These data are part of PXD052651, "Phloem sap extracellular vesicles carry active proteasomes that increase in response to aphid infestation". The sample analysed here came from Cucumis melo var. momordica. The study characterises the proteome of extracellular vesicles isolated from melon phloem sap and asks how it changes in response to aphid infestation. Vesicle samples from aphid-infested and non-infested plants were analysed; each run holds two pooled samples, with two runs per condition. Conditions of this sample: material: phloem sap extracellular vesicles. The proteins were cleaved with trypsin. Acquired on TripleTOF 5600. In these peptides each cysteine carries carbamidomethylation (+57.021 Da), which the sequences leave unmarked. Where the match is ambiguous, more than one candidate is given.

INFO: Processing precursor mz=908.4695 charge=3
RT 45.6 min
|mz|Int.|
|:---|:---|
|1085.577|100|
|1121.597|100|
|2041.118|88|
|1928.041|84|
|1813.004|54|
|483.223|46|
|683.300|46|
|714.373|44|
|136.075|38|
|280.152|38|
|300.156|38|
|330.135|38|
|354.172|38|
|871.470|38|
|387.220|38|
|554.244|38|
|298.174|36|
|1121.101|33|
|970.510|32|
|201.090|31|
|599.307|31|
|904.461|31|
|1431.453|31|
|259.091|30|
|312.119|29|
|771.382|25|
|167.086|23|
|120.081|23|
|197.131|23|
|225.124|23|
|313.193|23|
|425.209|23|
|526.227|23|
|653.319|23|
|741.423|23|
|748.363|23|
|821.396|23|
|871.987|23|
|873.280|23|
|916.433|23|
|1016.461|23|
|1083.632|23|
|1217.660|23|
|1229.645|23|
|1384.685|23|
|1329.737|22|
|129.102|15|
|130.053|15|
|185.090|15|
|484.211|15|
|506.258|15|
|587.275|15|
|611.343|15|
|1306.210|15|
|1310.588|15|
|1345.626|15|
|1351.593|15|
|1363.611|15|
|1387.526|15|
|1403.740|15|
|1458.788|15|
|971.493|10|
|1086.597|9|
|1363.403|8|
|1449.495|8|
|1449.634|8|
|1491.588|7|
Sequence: [-17.0265]-QLEEAEIDALVAEIEAEKAAAEAAKK, probability 0.90
Mods: cyclisation to pyroglutamate on the N-terminus
Molecular formula: C118H195N29O44
Share of listed intensity explained: 33%
Bond coverage: 9 of 25
Measured neutral mass: 2722.387 Da
Residues the ladder does not order: Q1-L2, A9-A12, I14-K26
Ions assigned: 1085.577 (y21^2), 2041.118 (y20), 1928.041 (y19), 1813.004 (y18), 683.300 (b6), 300.156 (int IDA), 354.172 (b3), 554.244 (b5), 1121.101 (y22^2), 197.131 (a2), 225.124 (b2), 741.423 (y8-H2O), 1329.737 (y13), 129.102 (y1-H2O), 1458.788 (y14)